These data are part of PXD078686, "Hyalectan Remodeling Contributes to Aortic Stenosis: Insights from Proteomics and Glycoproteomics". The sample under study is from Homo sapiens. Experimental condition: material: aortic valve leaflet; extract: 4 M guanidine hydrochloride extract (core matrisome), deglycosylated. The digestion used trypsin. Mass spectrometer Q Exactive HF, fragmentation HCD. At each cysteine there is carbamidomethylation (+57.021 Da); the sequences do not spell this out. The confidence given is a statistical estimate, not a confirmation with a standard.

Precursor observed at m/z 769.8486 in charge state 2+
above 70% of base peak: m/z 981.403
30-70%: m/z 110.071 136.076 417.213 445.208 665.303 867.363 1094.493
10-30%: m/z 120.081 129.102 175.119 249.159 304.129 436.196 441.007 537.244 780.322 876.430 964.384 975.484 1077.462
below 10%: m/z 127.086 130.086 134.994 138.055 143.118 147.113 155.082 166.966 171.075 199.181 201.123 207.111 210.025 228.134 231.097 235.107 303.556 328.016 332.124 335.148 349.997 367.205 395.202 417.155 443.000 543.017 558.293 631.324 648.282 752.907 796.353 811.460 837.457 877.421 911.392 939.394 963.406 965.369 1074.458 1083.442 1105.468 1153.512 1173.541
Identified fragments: 175.119 is y1+ +R, 335.148 is y2+ +C, 436.196 is y3+ +T, 537.244 is y4+ +T, 665.303 is y5+ +Q, 867.363 is y7+ +SD, 981.403 is y8+ +N, 1094.493 is y9+ +L, 332.124 is b3+ +[Gln->pyro-Glu]-QGY, 445.208 is b4+ +I, 558.293 is b5+ +L, 648.282 is y5-NH3+, 964.384 is y8-NH3+, 1077.462 is y9-NH3+, 304.129 is a3+, 417.213 is a4+, 228.134 is internal LN, 136.076 is Imm-Y
Matches:
1. [Gln->pyro-Glu]-QGYILNSDQTTCR	0.99
Modified residues: cyclisation to pyroglutamate on the N-terminus
Elemental formula: C63H99N19O24S
Monoisotopic mass: 1537.6831 Da
Bonds covered: 9 of 12
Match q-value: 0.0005
Residues whose order the peaks leave open: Q1-Y3, S7-D8